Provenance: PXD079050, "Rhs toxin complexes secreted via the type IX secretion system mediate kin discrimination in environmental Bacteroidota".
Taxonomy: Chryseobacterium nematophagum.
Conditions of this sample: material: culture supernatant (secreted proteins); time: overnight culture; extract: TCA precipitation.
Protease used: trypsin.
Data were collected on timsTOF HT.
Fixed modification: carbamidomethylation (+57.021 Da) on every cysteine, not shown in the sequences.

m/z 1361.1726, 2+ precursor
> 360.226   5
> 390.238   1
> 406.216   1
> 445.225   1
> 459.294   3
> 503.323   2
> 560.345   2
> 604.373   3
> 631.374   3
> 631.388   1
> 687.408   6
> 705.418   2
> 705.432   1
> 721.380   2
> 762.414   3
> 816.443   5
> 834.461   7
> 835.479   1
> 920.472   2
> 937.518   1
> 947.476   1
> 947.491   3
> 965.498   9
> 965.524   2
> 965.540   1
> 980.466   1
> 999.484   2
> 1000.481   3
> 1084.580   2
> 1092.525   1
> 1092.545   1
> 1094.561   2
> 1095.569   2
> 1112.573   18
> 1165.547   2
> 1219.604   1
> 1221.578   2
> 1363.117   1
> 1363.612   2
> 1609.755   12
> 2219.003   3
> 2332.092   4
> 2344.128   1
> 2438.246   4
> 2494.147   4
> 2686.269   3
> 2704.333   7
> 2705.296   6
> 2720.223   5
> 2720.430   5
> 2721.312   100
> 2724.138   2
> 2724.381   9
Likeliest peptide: ILYITTEMFPYQEDTNMATVVNK [high]
Mods: none; Formula: C122H189N27O39S2; Monoisotopic mass: 2720.3077 Da; Mass error: +8.4 ppm; Cleavages seen: 14 of 22; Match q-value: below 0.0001; Protein match: starch synthase (D1631_15570, A0A3M7LAJ4); Protein positions: 6-28
Fragment assignments:
2721.31  precursor
1112.57  b9
1609.76  y14
965.50  b8
834.46  b7
687.41  b6-H2O
816.44  b7-H2O
360.23  y3
2332.09  y20
762.41  y7
631.37  y6
459.29  y4
2219.00  y19
604.37  b5
947.49  b8-H2O
560.35  y5
705.42  b6
1095.57  b9-H2O M+1
1221.58  y11
503.32  b4
1084.58  a9
1094.56  b9-H2O
390.24  b3
1092.55  y10